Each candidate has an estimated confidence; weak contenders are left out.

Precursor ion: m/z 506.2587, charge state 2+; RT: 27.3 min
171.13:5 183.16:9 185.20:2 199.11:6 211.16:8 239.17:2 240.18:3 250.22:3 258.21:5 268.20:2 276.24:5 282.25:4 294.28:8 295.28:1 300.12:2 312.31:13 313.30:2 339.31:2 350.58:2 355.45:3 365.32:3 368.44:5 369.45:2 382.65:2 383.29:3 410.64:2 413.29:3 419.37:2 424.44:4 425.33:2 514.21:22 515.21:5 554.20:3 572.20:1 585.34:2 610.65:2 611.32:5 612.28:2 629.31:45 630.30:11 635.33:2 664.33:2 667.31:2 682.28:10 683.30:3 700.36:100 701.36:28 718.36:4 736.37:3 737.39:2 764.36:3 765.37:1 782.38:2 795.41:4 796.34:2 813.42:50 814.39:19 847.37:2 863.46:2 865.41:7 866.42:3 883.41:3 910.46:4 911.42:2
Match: TPLADTHEK - 99%
PTMs: none | Elemental formula: C43H70N12O16 | Calculated mass: 1010.5033 Da | Intensity explained: 79% | Source protein: Aminomethyltransferase (gcvT, Q6MQ03) | Organism: Bdellovibrio bacteriovorus | Observed mass: 1010.503 Da | Order taken from the database: none
Peak identities: 276.24: y2 | 413.29: y3 | 514.21: y4 | 629.31: y5 | 700.36: y6 | 813.42: y7 | 910.46: y8 | 199.11: b2 | 312.31: b3 | 383.29: b4 | 736.37: b7 | 865.41: b8 | 611.32: y5-H2O | 682.28: y6-H2O | 795.41: y7-H2O | 294.28: b3-H2O | 365.32: b4-H2O | 718.36: b7-H2O | 847.37: b8-H2O | 171.13: a2 | 515.21: y4+i | 630.30: y5+i | 701.36: y6+i | 737.39: b7+i | 814.39: y7+i | 866.42: b8+i | 911.42: y8+i

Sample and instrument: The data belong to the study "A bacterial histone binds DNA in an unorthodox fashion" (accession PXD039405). The sample: organism: Bdellovibrio bacteriovorus; material: cells; extract: sucrose gradient top fraction (soluble cytosolic proteins); method: LTQ Orbitrap Velos, CID, 120 min stepped gradient. Peptides were produced with trypsin as the protease. Tandem mass spectra were obtained by CID. MS2 resolution: low (0.5 m/z tolerance).